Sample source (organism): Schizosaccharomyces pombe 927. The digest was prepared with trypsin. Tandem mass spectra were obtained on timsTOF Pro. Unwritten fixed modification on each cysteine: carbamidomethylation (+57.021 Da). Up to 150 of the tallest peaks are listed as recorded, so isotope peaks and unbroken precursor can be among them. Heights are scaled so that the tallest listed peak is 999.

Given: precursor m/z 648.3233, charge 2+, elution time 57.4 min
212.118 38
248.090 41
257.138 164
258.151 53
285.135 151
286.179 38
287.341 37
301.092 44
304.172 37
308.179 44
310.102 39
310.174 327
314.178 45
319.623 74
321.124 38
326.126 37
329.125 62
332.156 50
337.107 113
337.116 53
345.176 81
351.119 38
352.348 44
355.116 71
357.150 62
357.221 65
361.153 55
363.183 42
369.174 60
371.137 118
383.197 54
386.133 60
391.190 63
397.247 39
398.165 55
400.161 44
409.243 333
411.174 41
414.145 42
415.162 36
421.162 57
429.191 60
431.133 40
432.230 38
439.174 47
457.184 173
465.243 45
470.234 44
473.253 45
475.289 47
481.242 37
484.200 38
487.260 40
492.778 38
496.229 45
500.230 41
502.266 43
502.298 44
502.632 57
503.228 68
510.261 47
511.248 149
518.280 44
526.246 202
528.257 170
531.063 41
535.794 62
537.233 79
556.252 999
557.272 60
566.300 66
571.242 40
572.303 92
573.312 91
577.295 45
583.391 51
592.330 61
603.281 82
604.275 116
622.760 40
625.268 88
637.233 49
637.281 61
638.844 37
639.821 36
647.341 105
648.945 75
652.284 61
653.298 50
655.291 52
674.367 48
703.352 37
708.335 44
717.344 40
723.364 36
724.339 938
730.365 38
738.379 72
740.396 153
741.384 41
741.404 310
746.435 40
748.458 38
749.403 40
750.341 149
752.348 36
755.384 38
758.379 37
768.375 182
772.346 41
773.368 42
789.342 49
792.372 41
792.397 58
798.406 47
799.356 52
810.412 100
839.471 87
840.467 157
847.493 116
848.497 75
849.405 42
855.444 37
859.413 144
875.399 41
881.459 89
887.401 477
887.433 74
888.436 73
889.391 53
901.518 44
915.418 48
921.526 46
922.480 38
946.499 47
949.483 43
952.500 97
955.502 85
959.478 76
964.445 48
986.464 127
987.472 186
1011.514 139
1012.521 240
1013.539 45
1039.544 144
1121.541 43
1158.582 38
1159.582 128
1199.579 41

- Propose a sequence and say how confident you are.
  - HFGDVPAYVYK	99%

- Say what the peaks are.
  257.14 a2
285.14 b2
310.17 y2
369.17 GDVP internal
409.24 y3
439.17 b4-H2O
457.18 b4
528.26 a5
556.25 b5
572.30 y4
639.82 parent-NH3²⁺
653.30 b6
723.36 y6-NH3
724.34 b7
740.40 y6
839.47 y7
859.41 a8
887.40 b8
986.46 b9
1011.51 y9
1158.58 y10

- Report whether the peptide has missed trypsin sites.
  None present.

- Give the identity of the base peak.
  The ion at m/z 556.252 is b5, corresponding to the first 5 residues (HFGDV), charge 1+.

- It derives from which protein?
  mRNA 3'-end-processing protein rna14 (rna14, O14233), residues 504 to 514.